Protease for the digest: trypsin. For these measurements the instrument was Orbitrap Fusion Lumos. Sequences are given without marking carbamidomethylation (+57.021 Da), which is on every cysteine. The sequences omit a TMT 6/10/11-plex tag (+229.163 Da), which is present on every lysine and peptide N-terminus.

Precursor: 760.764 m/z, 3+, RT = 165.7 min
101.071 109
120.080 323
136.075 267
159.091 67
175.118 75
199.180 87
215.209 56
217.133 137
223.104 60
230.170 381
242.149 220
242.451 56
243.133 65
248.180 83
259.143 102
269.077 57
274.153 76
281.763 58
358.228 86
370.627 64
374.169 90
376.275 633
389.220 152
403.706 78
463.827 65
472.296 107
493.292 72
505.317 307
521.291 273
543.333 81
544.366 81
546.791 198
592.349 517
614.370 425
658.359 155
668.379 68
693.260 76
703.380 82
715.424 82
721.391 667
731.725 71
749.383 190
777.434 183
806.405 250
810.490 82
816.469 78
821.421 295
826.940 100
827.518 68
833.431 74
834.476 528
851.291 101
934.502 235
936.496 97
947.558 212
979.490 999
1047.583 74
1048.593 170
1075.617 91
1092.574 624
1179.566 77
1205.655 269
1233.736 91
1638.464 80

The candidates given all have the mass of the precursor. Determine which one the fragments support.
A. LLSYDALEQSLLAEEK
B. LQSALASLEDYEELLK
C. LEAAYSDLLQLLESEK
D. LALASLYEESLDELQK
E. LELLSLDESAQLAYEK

C, sequence LEAAYSDLLQLLESEK.

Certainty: high, 99%
Matched peaks:
ion	m/z
immonium Q	101.071
immonium Y	136.075
whole tag	230.170
internal-LQ	242.149
internal-LE	243.133
y1	376.275
b2	472.296
y2	505.317
b3	543.333
y3	592.349
b4	614.370
y4-H2O	703.380
y4	721.391
b5	777.434
y5-H2O	816.469
y5	834.476
y6	947.558
b7	979.490
y7	1075.617
b8	1092.574
b9	1205.655